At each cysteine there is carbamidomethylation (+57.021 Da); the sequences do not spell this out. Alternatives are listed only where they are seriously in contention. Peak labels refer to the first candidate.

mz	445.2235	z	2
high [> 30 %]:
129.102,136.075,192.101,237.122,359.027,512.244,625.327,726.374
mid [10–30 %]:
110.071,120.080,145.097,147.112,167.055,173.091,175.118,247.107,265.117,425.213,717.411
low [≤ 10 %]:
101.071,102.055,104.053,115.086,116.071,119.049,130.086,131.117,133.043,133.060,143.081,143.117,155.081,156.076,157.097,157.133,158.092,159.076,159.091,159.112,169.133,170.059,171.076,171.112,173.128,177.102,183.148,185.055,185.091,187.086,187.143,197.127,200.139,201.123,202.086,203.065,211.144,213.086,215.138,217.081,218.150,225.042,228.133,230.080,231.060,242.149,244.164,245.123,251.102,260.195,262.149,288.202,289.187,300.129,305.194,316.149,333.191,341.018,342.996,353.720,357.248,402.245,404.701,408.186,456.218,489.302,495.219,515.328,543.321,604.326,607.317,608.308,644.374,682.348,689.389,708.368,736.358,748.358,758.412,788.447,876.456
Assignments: immonium Y at 136.075, y1-NH3 at 158.092, int LS-CO at 173.128, y1 at 175.118, int TL-CO at 187.143, int TL-H2O at 197.127, int LS at 201.123, int TL at 215.138, a2 at 237.122, y2-NH3 at 245.123, b2-H2O at 247.107, int SY at 251.102, y2 at 262.149, b2 at 265.117, y3-NH3 at 408.186, y3 at 425.213, y4-NH3 at 495.219, y4 at 512.244, y5-H2O at 607.317, y5 at 625.327, y6-H2O at 708.368, y6 at 726.374
Peptide candidates:
1. YTLSYSR [firm]
PTMs: none
Precursor error: -1.9 ppm
Share of listed intensity explained: 47%
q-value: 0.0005
Cleavage: one end was not made by the enzyme
Stretches of unproven order: none

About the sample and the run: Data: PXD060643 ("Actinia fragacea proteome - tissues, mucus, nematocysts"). The sample analysed here came from Actinia fragacea. Sample details: extract: SDT buffer protein extract, trypsin digest. Protease for the digest: trypsin. Data were collected with HCD fragmentation on Q Exactive HF.